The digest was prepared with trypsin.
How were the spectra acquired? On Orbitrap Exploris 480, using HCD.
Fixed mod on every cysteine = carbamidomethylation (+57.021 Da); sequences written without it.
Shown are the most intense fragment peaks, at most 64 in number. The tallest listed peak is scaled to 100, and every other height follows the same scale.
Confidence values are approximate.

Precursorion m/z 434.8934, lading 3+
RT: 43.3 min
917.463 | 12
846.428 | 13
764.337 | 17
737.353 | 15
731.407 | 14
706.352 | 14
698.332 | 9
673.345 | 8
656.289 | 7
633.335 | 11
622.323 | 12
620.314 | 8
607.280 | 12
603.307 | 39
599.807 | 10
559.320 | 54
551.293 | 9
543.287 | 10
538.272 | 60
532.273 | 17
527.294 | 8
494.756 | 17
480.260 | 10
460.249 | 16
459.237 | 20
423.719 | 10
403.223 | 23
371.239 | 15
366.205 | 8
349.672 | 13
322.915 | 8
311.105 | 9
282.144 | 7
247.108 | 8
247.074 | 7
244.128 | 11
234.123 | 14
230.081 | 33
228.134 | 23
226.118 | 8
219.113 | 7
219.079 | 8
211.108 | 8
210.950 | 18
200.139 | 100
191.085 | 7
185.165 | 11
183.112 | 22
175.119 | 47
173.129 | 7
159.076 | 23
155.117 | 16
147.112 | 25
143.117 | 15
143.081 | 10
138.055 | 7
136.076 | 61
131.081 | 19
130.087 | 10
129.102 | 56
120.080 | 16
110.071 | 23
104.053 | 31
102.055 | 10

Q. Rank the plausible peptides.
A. NLSAADKAELDR (prob. 99%)

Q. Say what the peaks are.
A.
E immonium	102.06
y1	175.12
a2	200.14
b2-NH3	211.11
b2	228.13
y6²⁺	366.21
y7²⁺	423.72
y8²⁺	459.24
y9²⁺	494.76
y4	532.27
y10²⁺	538.27
y5	603.31
y6	731.41
y7	846.43
y8	917.46